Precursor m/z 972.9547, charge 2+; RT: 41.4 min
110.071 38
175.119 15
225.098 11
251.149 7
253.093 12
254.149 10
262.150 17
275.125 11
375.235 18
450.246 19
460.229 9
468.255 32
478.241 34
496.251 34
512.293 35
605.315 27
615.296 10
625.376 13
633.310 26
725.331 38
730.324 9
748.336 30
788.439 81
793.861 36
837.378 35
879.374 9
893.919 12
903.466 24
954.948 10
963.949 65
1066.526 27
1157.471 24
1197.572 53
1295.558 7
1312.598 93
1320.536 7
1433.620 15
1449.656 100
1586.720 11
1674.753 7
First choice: GTISHHDMYDYLHLSR 99%
Mods: none; Precursor error: +0.0 ppm; Matched intensity: 95%; Species: Homo sapiens; Stretches of unproven order: G1-T2
Peak annotations: y1+ (175.119); y2+ (262.150); y3+ (375.235); y4+ (512.293); y5+ (625.376); y6+ (788.439); y7+ (903.466); y8+ (1066.526); y9+ (1197.572); y10+ (1312.598); y11+ (1449.656); y11++ (725.331); y12+ (1586.720); y12++ (793.861); y13++ (837.378); y14++ (893.919); b5+ (496.251); b6+ (633.310); b7+ (748.336); b8+ (879.374); b10+ (1157.471); b11+ (1320.536); b12+ (1433.620); b3-H2O+ (254.149); b5-H2O+ (478.241); b6-H2O+ (615.296); b7-H2O+ (730.324); a5+ (468.255); a6+ (605.315); precursor-H2O++ (963.949); SH internal (225.098); LH internal (251.149); HD internal (253.093); HH internal (275.125); imm(H) (110.071)

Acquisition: The sample originates from Homo sapiens. The data were collected using HCD fragmentation.